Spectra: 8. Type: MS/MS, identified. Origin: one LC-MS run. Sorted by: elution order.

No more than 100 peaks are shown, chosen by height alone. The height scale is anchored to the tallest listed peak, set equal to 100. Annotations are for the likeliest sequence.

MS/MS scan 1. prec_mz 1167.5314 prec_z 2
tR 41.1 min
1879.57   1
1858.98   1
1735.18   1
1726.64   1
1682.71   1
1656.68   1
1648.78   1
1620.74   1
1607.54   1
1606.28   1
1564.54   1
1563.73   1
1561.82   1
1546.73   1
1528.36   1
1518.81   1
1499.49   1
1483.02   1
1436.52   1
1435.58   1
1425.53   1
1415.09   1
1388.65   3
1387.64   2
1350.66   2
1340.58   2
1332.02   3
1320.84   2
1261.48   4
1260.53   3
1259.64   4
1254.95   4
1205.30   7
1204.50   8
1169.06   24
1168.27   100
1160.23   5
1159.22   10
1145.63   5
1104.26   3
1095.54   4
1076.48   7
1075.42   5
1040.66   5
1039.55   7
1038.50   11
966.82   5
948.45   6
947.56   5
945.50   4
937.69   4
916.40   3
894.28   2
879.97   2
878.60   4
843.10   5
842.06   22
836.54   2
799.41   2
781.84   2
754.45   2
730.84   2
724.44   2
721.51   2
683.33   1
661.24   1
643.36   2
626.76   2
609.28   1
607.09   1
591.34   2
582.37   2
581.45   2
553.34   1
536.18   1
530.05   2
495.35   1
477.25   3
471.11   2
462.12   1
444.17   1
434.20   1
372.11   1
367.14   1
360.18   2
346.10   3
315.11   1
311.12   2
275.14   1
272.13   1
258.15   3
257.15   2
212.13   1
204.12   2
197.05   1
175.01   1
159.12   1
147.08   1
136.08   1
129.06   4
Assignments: 129.06: y1-H2O, 136.08: Y immonium, 147.08: y1, 257.15: y2-H2O, 258.15: b3, 275.14: y2, 315.11: b4, 346.10: y3, 434.20: a5, 444.17: b5-H2O, 462.12: b5, 477.25: y4, 581.45: a6, 591.34: b6-H2O, 609.28: b6, 721.51: y6, 754.45: b7-H2O, 781.84: y13++, 947.56: y8, 1075.42: y9, 1095.54: y18++, 1259.64: b11, 1260.53: b11 M+1, 1387.64: b12
Sequences that fit:
* SGLGFFYKDEDKPEDEMAQK: 99%

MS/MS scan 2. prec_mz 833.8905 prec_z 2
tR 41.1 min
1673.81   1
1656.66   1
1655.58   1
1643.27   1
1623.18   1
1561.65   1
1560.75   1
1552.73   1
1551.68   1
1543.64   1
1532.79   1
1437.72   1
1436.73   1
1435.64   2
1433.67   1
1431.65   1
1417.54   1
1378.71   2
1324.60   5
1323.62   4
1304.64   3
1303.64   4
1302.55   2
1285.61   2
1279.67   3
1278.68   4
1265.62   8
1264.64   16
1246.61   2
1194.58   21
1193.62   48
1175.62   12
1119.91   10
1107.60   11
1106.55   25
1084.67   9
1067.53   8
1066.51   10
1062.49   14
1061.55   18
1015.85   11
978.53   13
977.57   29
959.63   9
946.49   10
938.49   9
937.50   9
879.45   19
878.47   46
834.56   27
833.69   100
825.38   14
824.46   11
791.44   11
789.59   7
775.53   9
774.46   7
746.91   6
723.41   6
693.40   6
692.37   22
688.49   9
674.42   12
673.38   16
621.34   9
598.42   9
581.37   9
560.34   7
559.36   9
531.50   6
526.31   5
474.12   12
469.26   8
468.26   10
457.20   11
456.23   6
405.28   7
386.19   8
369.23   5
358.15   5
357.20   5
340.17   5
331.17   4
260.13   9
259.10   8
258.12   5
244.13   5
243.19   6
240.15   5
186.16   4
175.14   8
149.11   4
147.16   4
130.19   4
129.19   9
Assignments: 175.14: y1, 386.19: b5-NH3, 405.28: y3, 456.23: b6-H2O, 457.20: b6-NH3, 474.12: b6, 621.34: y5, 692.37: y6, 693.40: y6 M+1, 774.46: y7-NH3, 791.44: y7, 878.47: y8, 879.45: y8 M+1, 977.57: y9, 978.53: y9 M+1, 1106.55: y10, 1107.60: y10 M+1, 1175.62: y11-H2O, 1193.62: y11, 1194.58: y11 M+1, 1246.61: y12-H2O, 1264.64: y12, 1265.62: y12 M+1, 1378.71: y13, 1435.64: y14, 1436.73: y14 M+1
Sequences that fit:
* GSSGNASEVSVACLTER: 99%

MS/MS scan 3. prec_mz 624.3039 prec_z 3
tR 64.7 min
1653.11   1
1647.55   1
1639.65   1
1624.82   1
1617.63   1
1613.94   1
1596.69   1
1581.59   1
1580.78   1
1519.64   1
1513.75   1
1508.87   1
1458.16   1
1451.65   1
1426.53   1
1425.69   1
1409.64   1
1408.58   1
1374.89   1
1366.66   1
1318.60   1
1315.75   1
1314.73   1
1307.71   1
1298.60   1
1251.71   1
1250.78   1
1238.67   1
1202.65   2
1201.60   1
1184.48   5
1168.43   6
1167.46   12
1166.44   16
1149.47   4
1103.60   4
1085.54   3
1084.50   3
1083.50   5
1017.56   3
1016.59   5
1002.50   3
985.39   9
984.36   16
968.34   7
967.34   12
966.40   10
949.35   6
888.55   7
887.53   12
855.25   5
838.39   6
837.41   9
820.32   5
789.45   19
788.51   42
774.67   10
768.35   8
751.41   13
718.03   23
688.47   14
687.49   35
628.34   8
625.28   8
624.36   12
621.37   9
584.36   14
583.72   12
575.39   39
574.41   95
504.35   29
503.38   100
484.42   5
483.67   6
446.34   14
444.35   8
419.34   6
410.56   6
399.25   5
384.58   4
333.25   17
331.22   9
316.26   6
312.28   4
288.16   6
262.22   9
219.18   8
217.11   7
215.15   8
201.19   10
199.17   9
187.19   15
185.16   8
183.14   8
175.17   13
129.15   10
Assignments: 175.17: y1, 201.19: b2-H2O, 219.18: b2, 262.22: y2, 288.16: b3-H2O, 316.26: y3-NH3, 333.25: y3, 444.35: y9++, 446.34: y4, 483.67: b9-H2O++, 503.38: y5, 504.35: y5 M+1, 574.41: y6, 575.39: y6 M+1, 583.72: b11-H2O++, 621.37: b6, 687.49: y7, 688.47: y7 M+1, 751.41: b7-NH3, 768.35: b7, 774.67: y15-H2O++, 788.51: y8, 789.45: y8 M+1, 837.41: b8-H2O, 855.25: b8, 887.53: y9, 888.55: y9 M+1, 966.40: b9-H2O, 984.36: b9, 985.39: b9 M+1, 1016.59: y10, 1017.56: y10 M+1, 1083.50: b10, 1084.50: b10 M+1, 1103.60: y11, 1166.44: b11-H2O, 1167.46: b11-H2O M+1, 1184.48: b11, 1425.69: b14, 1426.53: b14 M+1
Sequences that fit:
* MSSNSNFSEVTLAGLASR: 99%

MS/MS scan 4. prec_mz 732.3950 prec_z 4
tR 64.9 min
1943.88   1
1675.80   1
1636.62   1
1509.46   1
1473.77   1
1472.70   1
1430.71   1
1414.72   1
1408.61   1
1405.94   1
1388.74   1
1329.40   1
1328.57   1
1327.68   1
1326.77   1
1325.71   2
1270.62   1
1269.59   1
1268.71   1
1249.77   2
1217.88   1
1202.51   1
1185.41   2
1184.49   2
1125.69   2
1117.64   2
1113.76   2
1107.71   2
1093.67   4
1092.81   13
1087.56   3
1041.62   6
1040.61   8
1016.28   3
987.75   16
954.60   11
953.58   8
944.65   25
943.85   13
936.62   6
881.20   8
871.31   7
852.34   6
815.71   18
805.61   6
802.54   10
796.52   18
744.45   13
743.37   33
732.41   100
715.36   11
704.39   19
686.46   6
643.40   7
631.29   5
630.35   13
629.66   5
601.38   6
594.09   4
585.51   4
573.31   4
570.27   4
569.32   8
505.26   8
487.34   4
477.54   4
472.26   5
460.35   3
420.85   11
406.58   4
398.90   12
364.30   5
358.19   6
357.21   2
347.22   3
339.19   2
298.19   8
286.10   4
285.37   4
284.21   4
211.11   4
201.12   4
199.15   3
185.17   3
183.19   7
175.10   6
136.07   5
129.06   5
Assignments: 398.90: y7++, 420.85: b8++, 477.54: b9++, 569.32: b11++, 629.66: y19+++, 630.35: b6, 631.29: b6 M+1, 743.37: b7, 744.45: b7 M+1, 796.52: y7, 852.34: y17++, 943.85: y19++, 953.58: b9, 954.60: y9, 987.75: y20++, 1040.61: b10, 1041.62: b10 M+1, 1092.81: y22++, 1107.71: y11-NH3, 1268.71: y13, 1472.70: y15, 1473.77: y15 M+1
Sequences that fit:
* SSRGELIPISPSTEFGGSGIGTPPSVLKR: 99%

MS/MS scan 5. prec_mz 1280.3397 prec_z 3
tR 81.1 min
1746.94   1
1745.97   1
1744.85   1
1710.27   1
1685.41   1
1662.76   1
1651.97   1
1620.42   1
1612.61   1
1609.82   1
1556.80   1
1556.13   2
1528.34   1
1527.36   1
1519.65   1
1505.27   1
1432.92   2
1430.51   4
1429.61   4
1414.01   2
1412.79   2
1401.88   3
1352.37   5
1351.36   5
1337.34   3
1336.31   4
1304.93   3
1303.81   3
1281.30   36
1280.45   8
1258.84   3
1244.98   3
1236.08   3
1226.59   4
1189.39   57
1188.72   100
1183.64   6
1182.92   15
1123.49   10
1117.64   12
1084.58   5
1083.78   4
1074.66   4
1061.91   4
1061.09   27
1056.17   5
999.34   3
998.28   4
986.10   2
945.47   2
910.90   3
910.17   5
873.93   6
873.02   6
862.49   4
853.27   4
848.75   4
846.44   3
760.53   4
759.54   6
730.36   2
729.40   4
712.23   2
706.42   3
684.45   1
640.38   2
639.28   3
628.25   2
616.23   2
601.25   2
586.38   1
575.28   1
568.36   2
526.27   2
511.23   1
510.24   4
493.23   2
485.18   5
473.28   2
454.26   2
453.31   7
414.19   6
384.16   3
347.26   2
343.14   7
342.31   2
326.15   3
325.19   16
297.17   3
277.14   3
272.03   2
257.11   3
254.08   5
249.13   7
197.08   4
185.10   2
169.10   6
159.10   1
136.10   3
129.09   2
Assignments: 249.13: a2, 277.14: b2, 347.26: y3, 729.40: b6, 730.36: b6 M+1, 759.54: y7, 846.44: y8, 873.02: y17++, 945.47: y9, 998.28: y19++, 1188.72: y12, 1244.98: y24++, 1351.36: y26++, 1429.61: y28++, 1432.92: y14
Sequences that fit:
* YIPVQQGPVGVNVTYGGDHIPKSPFSVGVSPSLDLSK: 99%

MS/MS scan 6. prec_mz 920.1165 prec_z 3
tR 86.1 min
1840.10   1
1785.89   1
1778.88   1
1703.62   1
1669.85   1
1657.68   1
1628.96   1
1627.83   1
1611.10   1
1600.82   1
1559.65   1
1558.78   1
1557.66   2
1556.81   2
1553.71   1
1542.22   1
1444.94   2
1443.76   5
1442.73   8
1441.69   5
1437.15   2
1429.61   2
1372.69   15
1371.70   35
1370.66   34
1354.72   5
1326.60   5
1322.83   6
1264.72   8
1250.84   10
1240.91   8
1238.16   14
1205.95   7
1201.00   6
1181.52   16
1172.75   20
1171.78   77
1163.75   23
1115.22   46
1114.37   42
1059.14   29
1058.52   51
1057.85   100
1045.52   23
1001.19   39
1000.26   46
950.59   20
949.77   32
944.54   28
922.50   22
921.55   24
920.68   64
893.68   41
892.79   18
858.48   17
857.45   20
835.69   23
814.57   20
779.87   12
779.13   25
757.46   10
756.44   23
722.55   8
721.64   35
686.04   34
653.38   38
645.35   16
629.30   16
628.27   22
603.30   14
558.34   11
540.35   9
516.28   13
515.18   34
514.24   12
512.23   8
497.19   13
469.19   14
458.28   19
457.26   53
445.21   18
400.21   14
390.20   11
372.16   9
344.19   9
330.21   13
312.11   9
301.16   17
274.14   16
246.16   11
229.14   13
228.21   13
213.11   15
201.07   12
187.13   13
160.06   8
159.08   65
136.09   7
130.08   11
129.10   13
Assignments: 129.10: y1-H2O, 159.08: W immonium, 390.20: a4, 400.21: b4-H2O, 457.26: y4, 458.28: y4 M+1, 515.18: b5-NH3, 516.28: b5-NH3 M+1, 628.27: b6-NH3, 645.35: b6, 653.38: y6, 686.04: y13++, 721.64: y14++, 756.44: y7, 757.46: y7 M+1, 779.13: y15++, 835.69: y16++, 857.45: y8, 892.79: y17++, 944.54: y9, 949.77: y18++, 1000.26: y19++, 1045.52: y10, 1057.85: y20++, 1114.37: y21++, 1370.66: y13, 1371.70: y13 M+1, 1441.69: y14, 1556.81: y15, 1557.66: y15 M+1, 1669.85: y16
Sequences that fit:
* SGSWNLDTLDIDAPDLTSTCPVPGRK: 99%

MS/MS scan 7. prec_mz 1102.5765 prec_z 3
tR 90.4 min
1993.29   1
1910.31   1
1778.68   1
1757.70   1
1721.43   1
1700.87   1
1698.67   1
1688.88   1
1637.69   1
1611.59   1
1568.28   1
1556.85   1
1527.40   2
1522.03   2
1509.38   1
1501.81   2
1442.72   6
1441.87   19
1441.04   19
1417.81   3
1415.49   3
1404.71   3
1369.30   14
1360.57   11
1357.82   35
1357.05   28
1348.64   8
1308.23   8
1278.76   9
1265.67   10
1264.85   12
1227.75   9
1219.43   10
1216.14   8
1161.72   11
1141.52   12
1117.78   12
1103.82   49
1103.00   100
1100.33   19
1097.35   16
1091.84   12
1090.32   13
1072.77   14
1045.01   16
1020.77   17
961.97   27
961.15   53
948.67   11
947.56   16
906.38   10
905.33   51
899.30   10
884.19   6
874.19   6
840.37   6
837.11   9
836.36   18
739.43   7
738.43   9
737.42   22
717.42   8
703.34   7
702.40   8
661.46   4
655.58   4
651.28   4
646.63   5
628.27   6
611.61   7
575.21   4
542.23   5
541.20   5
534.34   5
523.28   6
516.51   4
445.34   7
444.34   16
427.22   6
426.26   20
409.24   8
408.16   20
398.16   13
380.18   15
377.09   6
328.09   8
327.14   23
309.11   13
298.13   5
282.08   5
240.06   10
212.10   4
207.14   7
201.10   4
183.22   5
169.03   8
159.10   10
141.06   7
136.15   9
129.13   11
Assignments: 129.13: y1-H2O, 212.10: a2, 240.06: b2, 309.11: b3-H2O, 327.14: b3, 398.16: a4, 408.16: b4-H2O, 426.26: b4 or y4-H2O, 444.34: y4, 523.28: b5, 737.42: y7, 738.43: y7 M+1, 947.56: y9, 961.15: y27+++, 1090.32: y20++, 1264.85: y23++, 1308.23: y24++, 1357.05: y25++, 1404.71: y13, 1441.04: y27++
Sequences that fit:
* [Gln->pyro-Glu]-QQSVPAPSSFDSPVQHLLEEKAPLPPVPAEK: 90%

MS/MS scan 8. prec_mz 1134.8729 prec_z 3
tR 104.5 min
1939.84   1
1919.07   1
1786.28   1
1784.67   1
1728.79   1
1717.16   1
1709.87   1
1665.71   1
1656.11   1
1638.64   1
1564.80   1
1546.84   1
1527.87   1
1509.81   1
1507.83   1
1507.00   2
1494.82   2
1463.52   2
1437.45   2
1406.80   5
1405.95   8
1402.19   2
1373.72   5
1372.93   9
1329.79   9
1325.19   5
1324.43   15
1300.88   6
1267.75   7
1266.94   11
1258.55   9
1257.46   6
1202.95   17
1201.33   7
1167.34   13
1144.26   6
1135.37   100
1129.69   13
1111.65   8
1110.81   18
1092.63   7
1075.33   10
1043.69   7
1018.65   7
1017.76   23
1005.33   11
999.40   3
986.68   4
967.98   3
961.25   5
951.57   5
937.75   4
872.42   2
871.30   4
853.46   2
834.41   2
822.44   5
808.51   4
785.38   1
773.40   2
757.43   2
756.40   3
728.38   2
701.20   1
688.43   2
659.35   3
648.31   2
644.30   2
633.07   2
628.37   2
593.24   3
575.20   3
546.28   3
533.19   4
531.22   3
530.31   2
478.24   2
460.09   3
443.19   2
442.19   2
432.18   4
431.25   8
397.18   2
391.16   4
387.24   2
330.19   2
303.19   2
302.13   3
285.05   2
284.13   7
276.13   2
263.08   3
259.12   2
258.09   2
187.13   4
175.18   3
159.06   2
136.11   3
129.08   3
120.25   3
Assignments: 120.25: F immonium, 129.08: b2, 136.11: Y immonium, 175.18: y1, 258.09: b3-H2O, 276.13: b3, 330.19: y5++, 391.16: b4, 431.25: y3, 460.09: b5-H2O, 478.24: b5, 546.28: y4, 575.20: b6-H2O, 593.24: b6, 633.07: y10++, 659.35: y5, 728.38: a7, 756.40: b7, 822.44: y6, 871.30: b8, 872.42: b8 M+1, 937.75: y23+++, 951.57: y7, 961.25: y15++, 999.40: b9, 1017.76: y16++, 1075.33: y17++, 1092.63: y27+++, 1110.81: y18++, 1167.34: y19++, 1202.95: y20++, 1266.94: y21++, 1324.43: y22++, 1372.93: b24++, 1405.95: y23++, 1463.52: y24++, 1507.00: y25++, 1638.64: b15
Sequences that fit:
* AGFDSDYDQALADIRENEQSLLEYLDKQR: 99%

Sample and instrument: The origin of the sample is Mus musculus. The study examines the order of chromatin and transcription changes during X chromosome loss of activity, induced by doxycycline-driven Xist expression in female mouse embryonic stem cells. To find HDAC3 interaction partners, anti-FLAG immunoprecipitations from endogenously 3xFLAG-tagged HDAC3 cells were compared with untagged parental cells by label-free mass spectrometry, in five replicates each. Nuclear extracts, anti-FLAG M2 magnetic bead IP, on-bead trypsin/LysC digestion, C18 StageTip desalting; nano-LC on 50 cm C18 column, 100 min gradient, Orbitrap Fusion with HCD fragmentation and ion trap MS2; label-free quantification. Enzymatic digestion was performed using trypsin. Recorded with HCD fragmentation (instrument: Orbitrap Fusion). MS2 resolution: low (0.5 m/z tolerance).